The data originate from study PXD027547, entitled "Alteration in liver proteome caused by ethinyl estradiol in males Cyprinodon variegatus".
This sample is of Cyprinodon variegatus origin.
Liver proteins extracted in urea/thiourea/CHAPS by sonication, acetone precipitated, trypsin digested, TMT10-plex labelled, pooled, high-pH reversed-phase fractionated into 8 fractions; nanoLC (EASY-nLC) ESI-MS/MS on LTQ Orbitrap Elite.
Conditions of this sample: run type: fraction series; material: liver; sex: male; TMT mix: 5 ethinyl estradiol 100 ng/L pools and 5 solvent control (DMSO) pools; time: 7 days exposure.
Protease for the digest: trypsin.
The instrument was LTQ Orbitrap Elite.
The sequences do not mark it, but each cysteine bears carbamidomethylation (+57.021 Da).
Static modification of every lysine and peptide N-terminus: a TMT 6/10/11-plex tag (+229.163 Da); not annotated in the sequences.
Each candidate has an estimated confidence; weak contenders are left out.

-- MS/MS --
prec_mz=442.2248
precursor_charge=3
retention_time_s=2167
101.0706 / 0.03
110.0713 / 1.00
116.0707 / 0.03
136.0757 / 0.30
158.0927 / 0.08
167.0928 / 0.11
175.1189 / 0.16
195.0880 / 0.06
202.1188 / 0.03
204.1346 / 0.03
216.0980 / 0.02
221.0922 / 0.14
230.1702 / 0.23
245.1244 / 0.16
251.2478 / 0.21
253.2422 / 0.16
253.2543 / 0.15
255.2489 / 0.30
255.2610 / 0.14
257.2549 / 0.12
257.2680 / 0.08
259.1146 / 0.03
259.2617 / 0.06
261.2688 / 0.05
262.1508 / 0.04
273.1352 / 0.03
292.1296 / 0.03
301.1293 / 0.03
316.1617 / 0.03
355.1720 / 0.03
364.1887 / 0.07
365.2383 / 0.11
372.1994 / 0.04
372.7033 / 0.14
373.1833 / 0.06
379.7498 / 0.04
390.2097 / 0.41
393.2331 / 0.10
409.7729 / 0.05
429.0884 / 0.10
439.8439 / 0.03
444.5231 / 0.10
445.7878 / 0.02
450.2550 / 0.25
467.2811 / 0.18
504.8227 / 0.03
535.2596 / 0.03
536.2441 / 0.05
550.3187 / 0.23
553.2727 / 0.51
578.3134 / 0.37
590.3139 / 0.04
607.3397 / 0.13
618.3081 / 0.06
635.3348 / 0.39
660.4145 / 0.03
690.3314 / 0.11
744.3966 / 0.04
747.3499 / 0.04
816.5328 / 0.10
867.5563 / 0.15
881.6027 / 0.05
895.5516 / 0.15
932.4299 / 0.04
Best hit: YGQGHYGASR, probability 0.99
Molecular formula: C55[13C]4H86N17[15N]O17
Calculated monoisotopic mass: 1323.6523 Da
Error: +0.2 ppm
Matched intensity: 66%
Fragment ions:
m/z 101.0706: immonium Q
m/z 110.0713: immonium H
m/z 136.0757: immonium Y
m/z 158.0927: y1-NH3
m/z 167.0928: int GH-CO
m/z 175.1189: y1
m/z 195.0880: int GH
m/z 216.0980: int GAS
m/z 221.0922: int YG
m/z 230.1702: cleaved tag
m/z 245.1244: y2-NH3
m/z 262.1508: y2
m/z 273.1352: int HY-CO
m/z 292.1296: int YGA
m/z 301.1293: int HY
m/z 316.1617: y3-NH3
m/z 365.2383: a1
m/z 372.1994: y4-H2O
m/z 373.1833: y4-NH3
m/z 390.2097: y4
m/z 393.2331: b1
m/z 450.2550: b2
m/z 535.2596: y5-H2O
m/z 536.2441: y5-NH3
m/z 550.3187: a3
m/z 553.2727: y5
m/z 578.3134: b3
m/z 607.3397: a4
m/z 618.3081: b4-NH3
m/z 635.3348: b4
m/z 690.3314: y6
m/z 747.3499: y7
m/z 932.4299: y9